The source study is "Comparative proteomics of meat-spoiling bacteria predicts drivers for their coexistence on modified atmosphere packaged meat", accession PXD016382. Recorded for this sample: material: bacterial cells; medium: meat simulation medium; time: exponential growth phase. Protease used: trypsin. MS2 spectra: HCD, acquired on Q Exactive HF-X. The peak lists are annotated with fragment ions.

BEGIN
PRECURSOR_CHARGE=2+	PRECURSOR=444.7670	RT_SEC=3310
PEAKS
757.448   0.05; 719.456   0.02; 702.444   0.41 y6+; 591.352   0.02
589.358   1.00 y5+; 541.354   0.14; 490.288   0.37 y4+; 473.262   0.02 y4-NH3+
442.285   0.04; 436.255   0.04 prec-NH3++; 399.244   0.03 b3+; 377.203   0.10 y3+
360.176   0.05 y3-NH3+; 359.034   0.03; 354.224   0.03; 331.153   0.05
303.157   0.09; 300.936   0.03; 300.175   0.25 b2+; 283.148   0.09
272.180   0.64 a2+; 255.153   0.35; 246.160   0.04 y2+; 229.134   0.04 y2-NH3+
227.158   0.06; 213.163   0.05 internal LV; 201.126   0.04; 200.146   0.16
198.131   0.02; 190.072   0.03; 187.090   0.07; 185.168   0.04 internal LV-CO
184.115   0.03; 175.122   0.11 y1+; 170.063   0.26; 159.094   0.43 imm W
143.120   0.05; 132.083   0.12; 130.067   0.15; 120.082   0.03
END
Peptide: WLVLMAR
Conf.: 99%
Modifications: none
Error: +16.1 ppm
Backbone bonds with an ion: 6 of 6
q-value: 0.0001
Source protein: CDP-glycerol glycerophosphotransferase family protein (CNY62_04720, A0A1D2KKA5)
Protein's organism: Brochothrix thermosphacta
Neutral mass: 887.519 Da
Stretches of unproven order: none